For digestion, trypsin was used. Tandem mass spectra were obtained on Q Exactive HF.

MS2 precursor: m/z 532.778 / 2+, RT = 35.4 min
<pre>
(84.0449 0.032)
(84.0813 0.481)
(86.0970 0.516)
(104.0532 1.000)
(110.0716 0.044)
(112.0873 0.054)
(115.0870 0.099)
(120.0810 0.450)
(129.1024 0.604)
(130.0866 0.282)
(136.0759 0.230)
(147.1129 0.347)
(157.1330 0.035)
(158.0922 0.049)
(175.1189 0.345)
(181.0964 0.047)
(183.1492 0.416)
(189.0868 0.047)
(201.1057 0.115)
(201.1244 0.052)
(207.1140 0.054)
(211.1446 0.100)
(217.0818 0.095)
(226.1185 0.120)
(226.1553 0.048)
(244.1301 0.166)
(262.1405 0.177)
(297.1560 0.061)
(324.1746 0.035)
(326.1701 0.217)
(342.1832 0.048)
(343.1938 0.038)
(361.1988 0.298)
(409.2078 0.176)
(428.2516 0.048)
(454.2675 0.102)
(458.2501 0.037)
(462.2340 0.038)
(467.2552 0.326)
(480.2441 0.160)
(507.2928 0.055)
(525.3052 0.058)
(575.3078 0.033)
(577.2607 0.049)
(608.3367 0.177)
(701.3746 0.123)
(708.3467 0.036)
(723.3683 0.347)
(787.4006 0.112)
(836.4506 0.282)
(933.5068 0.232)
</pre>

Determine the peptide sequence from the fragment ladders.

Precursor: m/z 532.778; charge: 2+; neutral mass: 1063.541 Da.

The y series is read from the C-terminus and starts from water plus a proton (19.018):
y1 147.1129: +128.0951 = K
y2 262.1405: +115.0276 = D
y3 409.2078: +147.0673 = F
y4 480.2441: +71.0363 = A
y5 608.3367: +128.0926 = K
y6 723.3683: +115.0316 = D
y7 836.4506: +113.0823 = L/I
y8 933.5068: +97.0562 = P
The whole peptide (MH+) lies 131.04 above the last y ion, matching M

MPLDKAFDK, calculated mass 1063.537 Da, is the peptide that was matched. These steps cannot tell L from I.

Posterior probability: 99%
What each peak is: [(147.1129, "y1"), (262.1405, "y2"), (409.2078, "y3"), (480.2441, "y4"), (608.3367, "y5"), (723.3683, "y6"), (836.4506, "y7"), (933.5068, "y8"), (467.2552, "y8²⁺"), (342.1832, "b3"), (129.1024, "y1-H2O"), (130.0866, "y1-NH3"), (244.1301, "y2-H2O"), (462.2340, "y4-H2O"), (458.2501, "y8-H2O²⁺"), (324.1746, "b3-H2O"), (201.1057, "a2"), (183.1492, "int PL-CO"), (211.1446, "int PL"), (326.1701, "int PLD"), (428.2516, "int LDKA"), (454.2675, "int PLDK"), (525.3052, "int PLDKA"), (84.0813, "imm. K-NH3"), (86.0970, "imm. L/I"), (104.0532, "imm. M"), (120.0810, "imm. F")]